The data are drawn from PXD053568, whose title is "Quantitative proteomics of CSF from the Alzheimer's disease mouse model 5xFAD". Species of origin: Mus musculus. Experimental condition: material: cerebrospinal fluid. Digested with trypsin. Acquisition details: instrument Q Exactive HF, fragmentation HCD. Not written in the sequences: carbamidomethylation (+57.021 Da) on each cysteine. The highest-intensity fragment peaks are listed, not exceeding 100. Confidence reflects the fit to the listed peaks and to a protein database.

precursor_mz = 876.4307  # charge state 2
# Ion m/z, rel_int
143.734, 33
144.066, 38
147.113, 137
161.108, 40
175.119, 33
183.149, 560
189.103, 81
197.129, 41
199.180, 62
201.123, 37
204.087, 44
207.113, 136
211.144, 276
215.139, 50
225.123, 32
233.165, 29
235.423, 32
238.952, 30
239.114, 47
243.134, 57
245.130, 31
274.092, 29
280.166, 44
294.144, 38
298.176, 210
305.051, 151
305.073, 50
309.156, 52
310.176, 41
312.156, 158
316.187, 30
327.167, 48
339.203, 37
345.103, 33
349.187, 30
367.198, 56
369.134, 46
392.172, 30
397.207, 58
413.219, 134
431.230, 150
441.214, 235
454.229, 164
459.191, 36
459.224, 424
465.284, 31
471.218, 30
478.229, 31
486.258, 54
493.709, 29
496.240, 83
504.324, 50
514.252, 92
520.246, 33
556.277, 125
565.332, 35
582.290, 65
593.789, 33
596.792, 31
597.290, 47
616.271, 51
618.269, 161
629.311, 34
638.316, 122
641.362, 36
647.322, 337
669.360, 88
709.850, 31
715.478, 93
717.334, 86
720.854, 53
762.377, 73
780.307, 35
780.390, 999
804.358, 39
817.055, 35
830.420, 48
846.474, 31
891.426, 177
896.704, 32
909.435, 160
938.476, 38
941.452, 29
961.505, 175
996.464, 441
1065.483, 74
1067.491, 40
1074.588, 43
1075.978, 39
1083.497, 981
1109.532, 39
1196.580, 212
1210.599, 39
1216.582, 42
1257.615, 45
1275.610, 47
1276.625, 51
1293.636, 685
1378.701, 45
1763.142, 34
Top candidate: [-17.0265]-QLSFPLSSEPTQGSYK, probability 99%
Modifications: cyclisation to pyroglutamate on the N-terminus; Theoretical neutral mass: 1750.8414 Da; Matched intensity: 71%; Species: Mus musculus; Measured neutral mass: 1750.847 Da
Explained peaks:
* 147.113 = y1 +K
* 310.176 = y2 +Y
* 397.207 = y3 +S
* 454.229 = y4 +G
* 582.290 = y5 +Q
* 780.390 = y7 +PT
* 909.435 = y8 +E
* 996.464 = y9 +S
* 1083.497 = y10 +S
* 1196.580 = y11 +L
* 1293.636 = y12 +P
* 647.322 = y12^2
* 720.854 = y13^2 +F
* 225.123 = b2 +[-17.0265]-QL
* 312.156 = b3 +S
* 459.224 = b4 +F
* 556.277 = b5 +P
* 669.360 = b6 +L
* 762.377 = y7-H2O
* 891.426 = y8-H2O
* 1065.483 = y10-H2O
* 638.316 = y12-H2O^2
* 207.113 = b2-H2O
* 294.144 = b3-H2O
* 441.214 = b4-H2O
* 197.129 = a2
* 431.230 = a4
* 641.362 = a6
* 183.149 = PL-CO internal
* 201.123 = LS internal
* 211.144 = PL internal
* 245.130 = FP internal
* 280.166 = PLS-H2O internal
* 298.176 = PLS internal
* 309.156 = PTQ-H2O internal
* 327.167 = PTQ internal
* 471.218 = PTQGS internal
* 514.252 = PLSSE internal